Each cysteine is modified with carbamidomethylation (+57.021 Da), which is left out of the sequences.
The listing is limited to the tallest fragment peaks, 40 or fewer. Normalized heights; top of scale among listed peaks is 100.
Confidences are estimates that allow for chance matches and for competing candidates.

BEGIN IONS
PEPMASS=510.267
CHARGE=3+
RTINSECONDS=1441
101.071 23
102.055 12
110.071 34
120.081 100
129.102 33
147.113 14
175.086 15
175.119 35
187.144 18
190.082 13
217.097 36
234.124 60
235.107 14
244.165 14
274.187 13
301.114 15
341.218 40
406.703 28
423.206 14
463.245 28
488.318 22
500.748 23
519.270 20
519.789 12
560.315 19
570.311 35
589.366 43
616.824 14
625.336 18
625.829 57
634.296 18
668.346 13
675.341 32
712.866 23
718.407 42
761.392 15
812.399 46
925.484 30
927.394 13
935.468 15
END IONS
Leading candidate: NFQTILHDQERK
Est. probability: 0.99
Competing matches: none found
Mods: none | Elemental formula: C66H105N21O21 | Calculated monoisotopic mass: 1527.7794 Da | Share of listed intensity explained: 54% | Cleavages seen: 7 of 11 | Protein's organism: Homo sapiens | Order taken from the database: N1-Q3, Q9-R11
Ions assigned:
ion	m/z
y1	147.11
y4	560.32
y5	675.34
y6	812.40
y6^2	406.70
y7	925.48
y7^2	463.25
y8^2	519.79
y9^2	570.31
y1-18	129.10
y10-18^2	625.34
y10-17^2	625.83
a2	234.12
immonium Q	101.07
immonium E	102.06
immonium H	110.07
immonium F	120.08

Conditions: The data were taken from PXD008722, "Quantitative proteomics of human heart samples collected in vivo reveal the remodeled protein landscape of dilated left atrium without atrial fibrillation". Sample organism: Homo sapiens. Recorded for this sample: material: right atrium biopsy; clinical group: mitral valve regurgitation; fraction: 1. Proteins were subjected to digestion with trypsin. The fragmentation method was HCD, and the measurements were made on Q Exactive.